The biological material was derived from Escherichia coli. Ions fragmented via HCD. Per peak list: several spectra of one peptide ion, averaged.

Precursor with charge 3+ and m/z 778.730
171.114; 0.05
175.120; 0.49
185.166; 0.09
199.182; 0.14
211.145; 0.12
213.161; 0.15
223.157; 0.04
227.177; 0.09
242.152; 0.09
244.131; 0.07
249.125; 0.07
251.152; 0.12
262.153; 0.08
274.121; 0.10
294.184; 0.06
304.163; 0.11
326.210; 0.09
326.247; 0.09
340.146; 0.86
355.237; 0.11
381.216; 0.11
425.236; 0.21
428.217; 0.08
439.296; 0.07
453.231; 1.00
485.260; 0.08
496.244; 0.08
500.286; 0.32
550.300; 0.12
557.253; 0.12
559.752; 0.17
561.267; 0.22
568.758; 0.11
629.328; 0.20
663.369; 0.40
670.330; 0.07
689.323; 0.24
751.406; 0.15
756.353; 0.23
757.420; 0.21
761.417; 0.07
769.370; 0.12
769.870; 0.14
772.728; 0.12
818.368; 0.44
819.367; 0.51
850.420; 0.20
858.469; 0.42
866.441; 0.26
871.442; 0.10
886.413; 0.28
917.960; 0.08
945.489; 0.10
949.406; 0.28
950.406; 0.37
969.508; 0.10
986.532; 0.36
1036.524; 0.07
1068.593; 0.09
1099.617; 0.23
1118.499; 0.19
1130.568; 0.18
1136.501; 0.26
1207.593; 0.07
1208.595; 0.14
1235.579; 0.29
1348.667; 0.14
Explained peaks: [(175.12, "y1"), (485.26, "y8-NH3 2+"), (500.29, "y4"), (557.25, "b5"), (559.75, "b10-H2O 2+"), (568.76, "b10 2+"), (629.33, "y5"), (757.42, "y6"), (772.73, "precursor-H2O 3+"), (858.47, "y7"), (886.41, "b8"), (917.96, "b16 2+"), (969.51, "y8-NH3"), (986.53, "y8"), (1099.62, "y9"), (1118.50, "b10-H2O"), (1136.50, "b10"), (1207.59, "a11"), (1235.58, "b11"), (1348.67, "b12")]
Peptide: RMPGDLSEYSVIQTKEPLDR - very strong
Mods: none
Molecular formula: C100H164N28O34S
Calculated mass: 2333.1685 Da
Share of listed intensity explained: 33%
From protein: UTP--glucose-1-phosphate uridylyltransferase (galF, P0AAB6)
Location: 166-185
Taxon: Escherichia coli
Order not shown by the fragments: R1-D5, L6-E8, Y9-S10, P17-D19